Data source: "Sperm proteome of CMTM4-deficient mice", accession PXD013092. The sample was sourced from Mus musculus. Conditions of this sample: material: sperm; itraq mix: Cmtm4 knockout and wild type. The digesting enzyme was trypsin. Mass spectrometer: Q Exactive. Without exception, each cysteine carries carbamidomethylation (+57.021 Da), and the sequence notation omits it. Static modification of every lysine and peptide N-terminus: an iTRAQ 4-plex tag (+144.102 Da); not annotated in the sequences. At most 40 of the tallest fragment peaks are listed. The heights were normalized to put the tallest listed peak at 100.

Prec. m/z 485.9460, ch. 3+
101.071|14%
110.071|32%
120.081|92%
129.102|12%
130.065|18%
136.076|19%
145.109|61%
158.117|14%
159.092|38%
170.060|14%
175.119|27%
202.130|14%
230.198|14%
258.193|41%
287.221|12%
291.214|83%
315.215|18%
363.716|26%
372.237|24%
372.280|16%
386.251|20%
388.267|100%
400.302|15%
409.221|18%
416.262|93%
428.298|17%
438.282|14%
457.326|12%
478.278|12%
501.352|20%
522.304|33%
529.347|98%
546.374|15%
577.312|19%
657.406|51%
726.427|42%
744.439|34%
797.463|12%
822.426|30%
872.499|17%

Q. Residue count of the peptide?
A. The peptide has 9 residues.

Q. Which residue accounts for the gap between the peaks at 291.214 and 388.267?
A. The spacing comes out at 97.053. That corresponds to proline (P), residue mass 97.053.

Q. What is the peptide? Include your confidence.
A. YTIWNFVPK
Confidence in the match: 98%
Lower-ranked matches: -

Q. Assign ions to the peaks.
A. y1 (291.214), y2 (388.267), b2 (409.221), b3 (522.304), b5 (822.426), imm(F) (120.081), imm(Y) (136.076), imm(W) (159.092), tag ion (145.109)

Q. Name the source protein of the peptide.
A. Phospholipid-transporting ATPase IF (Atp11b, Q6DFW5), residues 49 to 57.

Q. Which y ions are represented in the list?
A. y1 and y2.

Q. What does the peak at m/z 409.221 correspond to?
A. The peak at m/z 409.221 belongs to b2, i.e. the first 2 residues (YT), charge 1+.

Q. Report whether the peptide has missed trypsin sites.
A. No, none.